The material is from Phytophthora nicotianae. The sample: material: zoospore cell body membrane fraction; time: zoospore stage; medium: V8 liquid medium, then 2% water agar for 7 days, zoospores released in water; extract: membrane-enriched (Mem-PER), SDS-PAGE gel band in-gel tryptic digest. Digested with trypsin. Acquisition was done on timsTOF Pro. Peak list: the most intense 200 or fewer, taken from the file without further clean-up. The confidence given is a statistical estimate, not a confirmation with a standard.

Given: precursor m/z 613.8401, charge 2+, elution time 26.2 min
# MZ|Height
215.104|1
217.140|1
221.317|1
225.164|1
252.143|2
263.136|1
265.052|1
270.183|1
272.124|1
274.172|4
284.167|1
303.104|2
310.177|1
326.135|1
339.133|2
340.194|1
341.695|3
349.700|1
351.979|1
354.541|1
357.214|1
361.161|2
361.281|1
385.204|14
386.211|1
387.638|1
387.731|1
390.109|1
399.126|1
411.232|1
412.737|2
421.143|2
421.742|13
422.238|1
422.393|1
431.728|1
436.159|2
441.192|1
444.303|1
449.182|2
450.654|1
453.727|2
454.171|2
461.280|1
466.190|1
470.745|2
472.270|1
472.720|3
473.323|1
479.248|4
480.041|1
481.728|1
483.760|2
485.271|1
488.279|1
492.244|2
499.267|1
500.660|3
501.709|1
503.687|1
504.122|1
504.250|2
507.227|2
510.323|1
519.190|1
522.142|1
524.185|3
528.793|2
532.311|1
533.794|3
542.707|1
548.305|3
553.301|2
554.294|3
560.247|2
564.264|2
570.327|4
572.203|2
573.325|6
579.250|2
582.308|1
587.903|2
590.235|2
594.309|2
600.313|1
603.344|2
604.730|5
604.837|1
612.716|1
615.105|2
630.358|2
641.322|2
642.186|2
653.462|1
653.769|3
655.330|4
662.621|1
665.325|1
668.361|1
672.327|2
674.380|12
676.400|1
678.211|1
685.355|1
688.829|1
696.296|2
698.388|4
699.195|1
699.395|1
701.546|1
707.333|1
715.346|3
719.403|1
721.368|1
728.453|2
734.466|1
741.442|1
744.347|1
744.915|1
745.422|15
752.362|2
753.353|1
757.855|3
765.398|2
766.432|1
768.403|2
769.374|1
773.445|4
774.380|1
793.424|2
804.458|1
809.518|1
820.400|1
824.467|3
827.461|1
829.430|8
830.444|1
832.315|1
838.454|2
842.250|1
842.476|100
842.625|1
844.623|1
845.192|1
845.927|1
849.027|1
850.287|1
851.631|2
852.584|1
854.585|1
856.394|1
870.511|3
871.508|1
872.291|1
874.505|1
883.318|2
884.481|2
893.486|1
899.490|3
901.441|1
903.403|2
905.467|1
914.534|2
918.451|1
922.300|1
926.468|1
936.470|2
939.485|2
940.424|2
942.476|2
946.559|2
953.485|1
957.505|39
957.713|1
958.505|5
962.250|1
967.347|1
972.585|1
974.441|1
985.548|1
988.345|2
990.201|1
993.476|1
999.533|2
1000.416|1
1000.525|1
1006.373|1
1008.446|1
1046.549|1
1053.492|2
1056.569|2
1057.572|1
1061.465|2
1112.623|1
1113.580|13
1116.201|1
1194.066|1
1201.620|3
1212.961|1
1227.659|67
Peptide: LGVDPATEGLVR (99%)
Molecular formula: C53H91N15O18
Error: -0.8 ppm
Explained intensity: 44%
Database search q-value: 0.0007
Residues the ladder does not order: E8-L10, V11-R12
Matched peaks: 215.104 internal VD | 270.183 b3 | 272.124 internal GVD | 357.214 a4 | 385.204 b4 | 386.211 b4 isotope | 412.737 y8-H2O++ | 421.742 y8++ | 470.745 y9-NH3++ | 479.248 y9++ | 528.793 y10++ | 553.301 b6 | 573.325 y5 | 604.837 prec-H2O++ | 674.380 y6 | 745.422 y7 | 824.467 y8-H2O | 842.476 y8 | 939.485 y9-H2O | 953.485 b10 | 957.505 y9 | 958.505 y9 isotope | 1056.569 y10 | 1057.572 y10 isotope | 1113.580 y11